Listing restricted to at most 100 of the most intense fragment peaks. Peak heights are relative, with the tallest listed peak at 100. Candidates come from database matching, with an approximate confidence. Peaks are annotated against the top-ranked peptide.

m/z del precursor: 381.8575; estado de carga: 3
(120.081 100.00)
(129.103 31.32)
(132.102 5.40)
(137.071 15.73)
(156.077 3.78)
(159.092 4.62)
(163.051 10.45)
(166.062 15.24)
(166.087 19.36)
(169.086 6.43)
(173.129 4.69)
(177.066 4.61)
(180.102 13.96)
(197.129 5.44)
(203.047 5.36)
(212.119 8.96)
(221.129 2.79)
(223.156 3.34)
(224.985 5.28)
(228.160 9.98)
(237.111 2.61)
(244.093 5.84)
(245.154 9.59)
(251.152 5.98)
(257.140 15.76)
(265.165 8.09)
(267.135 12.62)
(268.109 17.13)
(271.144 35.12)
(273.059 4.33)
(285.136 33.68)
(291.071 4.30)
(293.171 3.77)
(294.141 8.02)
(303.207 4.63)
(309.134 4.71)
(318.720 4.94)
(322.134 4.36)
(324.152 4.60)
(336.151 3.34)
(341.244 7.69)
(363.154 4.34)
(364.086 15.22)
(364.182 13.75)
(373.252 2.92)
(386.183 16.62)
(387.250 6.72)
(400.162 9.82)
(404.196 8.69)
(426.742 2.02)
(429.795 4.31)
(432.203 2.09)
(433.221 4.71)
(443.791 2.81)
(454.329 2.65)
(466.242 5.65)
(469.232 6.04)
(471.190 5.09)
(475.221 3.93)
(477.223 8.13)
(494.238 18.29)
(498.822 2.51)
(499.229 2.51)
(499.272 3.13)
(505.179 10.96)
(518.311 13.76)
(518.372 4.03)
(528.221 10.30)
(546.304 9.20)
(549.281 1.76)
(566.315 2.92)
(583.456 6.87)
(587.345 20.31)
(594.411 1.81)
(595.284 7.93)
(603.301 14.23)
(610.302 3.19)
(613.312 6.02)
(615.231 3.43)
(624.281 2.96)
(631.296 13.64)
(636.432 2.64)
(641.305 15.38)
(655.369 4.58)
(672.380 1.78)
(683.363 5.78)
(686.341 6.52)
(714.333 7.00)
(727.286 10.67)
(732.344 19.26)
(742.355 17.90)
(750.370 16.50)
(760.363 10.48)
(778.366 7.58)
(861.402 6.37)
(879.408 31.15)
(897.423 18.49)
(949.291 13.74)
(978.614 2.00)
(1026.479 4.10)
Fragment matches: {"166.087": "y1", "267.135": "y2", "404.196": "y3", "760.363": "y6", "897.423": "y7", "499.229": "b4", "386.183": "y3-H2O", "499.272": "y4-H2O", "742.355": "y6-H2O", "879.408": "y7-H2O", "1026.479": "y8-H2O", "400.162": "internal FHD", "494.238": "internal HDQL", "528.221": "internal FHDQ", "120.081": "imm(F)"}
Proposed peptide: VFHDQLHTF (almost certain, 99%)
Mods: none | Calculated monoisotopic mass: 1142.5509 Da | Precursor error: -0.2 ppm | Bonds covered: 6 of 8 | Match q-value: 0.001 | Protein match: Ribosomal protein S6 kinase alpha-5 (RPS6KA5, O75582) | Taxon: Homo sapiens | Precursor neutral mass: 1142.551 Da | Residues whose order the peaks leave open: V1-F2, Q5-L6

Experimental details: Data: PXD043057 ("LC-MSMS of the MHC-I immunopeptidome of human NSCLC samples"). Taxon: Homo sapiens. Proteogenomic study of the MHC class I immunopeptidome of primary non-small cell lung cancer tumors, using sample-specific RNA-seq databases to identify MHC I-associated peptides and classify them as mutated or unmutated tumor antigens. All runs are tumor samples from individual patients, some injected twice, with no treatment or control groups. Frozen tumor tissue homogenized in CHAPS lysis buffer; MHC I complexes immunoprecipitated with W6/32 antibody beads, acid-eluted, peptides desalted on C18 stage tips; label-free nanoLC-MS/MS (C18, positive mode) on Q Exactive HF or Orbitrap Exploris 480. Sample details: material: lung tumor tissue; clinical group: non-small cell lung carcinoma; extract: MHC class I immunoprecipitation (W6/32), eluted peptides. Undigested sample; no protease applied.